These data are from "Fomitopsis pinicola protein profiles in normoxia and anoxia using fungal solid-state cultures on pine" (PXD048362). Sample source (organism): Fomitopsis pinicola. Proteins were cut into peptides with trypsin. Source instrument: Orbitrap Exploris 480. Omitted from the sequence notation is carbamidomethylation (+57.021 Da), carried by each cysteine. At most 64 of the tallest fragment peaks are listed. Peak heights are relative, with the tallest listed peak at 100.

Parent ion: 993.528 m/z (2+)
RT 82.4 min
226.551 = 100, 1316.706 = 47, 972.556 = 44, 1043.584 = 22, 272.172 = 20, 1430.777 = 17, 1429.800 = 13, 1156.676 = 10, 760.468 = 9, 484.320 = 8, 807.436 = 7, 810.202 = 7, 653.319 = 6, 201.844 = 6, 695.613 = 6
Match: VANSGQICLAPDYILVPR
How sure: 0.90
Molecular formula: C88H144N24O26S
Intensity explained: 56%
Cleavages seen: 8 of 17
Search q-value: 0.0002
Protein: Aldehyde dehydrogenase (FOMPIDRAFT_1055749, S8F429)
Measured neutral mass: 1985.041 Da
Order not fixed by the main ion series: V1-Q6, P11-D12, Y13-I14, L15-V16, P17-R18
Ion assignments: 272.172 [y2], 484.320 [y4], 760.468 [y6], 972.556 [y8], 1043.584 [y9], 1156.676 [y10], 1316.706 [y11], 1429.800 [y12], 653.319 [b7-17]